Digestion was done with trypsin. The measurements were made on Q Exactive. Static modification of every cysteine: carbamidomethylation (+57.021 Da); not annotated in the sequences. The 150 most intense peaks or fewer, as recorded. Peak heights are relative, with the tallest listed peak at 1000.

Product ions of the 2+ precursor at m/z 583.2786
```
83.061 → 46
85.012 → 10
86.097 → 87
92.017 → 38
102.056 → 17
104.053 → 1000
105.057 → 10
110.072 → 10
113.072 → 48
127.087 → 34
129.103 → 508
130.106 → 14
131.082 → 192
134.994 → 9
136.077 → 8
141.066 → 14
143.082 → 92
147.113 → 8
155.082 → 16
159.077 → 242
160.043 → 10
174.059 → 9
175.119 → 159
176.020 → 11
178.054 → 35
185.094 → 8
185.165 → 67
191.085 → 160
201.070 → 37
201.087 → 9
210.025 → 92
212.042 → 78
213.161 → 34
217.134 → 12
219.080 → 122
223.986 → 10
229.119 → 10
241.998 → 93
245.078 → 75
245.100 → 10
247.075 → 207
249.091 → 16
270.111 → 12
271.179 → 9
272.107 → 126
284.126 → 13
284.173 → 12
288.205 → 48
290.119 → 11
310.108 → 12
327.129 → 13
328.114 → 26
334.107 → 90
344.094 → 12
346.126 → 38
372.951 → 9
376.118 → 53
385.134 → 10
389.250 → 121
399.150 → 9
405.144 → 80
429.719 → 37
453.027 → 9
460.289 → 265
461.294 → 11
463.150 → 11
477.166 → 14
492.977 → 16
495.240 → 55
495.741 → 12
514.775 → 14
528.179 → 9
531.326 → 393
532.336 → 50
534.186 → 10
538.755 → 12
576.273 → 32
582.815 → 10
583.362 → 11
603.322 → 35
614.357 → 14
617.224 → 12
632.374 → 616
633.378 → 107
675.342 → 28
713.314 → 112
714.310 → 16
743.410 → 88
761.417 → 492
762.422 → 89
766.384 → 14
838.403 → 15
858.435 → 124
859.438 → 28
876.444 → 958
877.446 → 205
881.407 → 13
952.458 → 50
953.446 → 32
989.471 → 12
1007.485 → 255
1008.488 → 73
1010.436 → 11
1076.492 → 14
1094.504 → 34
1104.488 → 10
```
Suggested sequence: ASMDETAATIR (very high)
Modifications: none
Elemental formula: C46H80N14O19S
Mass error: -1.6 ppm
Order taken from the database: A1-S2
Annotation:
* 86.097 = L/I immonium
* 102.056 = E immonium
* 104.053 = M immonium
* 105.057 = M immonium isotope
* 131.082 = a2+
* 141.066 = b2-H2O+
* 143.082 = internal-AA
* 159.077 = b2+
* 175.119 = y1+
* 191.085 = internal-SM-CO
* 201.070 = internal-SM-H2O
* 219.080 = internal-SM
* 245.078 = internal-DE
* 247.075 = internal-MD
* 271.179 = y2-NH3+
* 272.107 = b3-H2O+
* 288.205 = y2+
* 290.119 = b3+
* 328.114 = internal-DET-H2O
* 334.107 = internal-SMD
* 346.126 = internal-DET
* 376.118 = internal-MDE
* 389.250 = y3+
* 405.144 = b4+
* 429.719 = y8-H2O++
* 460.289 = y4+
* 461.294 = y4+ isotope
* 463.150 = internal-SMDE
* 477.166 = internal-MDET
* 495.240 = y9-H2O++
* 495.741 = y9-H2O++ isotope
* 531.326 = y5+
* 534.186 = b5+
* 538.755 = y10-H2O++
* 617.224 = b6-H2O+
* 632.374 = y6+
* 633.378 = y6+ isotope
* 743.410 = y7-H2O+
* 761.417 = y7+
* 762.422 = y7+ isotope
* 858.435 = y8-H2O+
* 859.438 = y8-H2O+ isotope
* 876.444 = y8+
* 877.446 = y8+ isotope
* 989.471 = y9-H2O+
* 1007.485 = y9+
* 1008.488 = y9+ isotope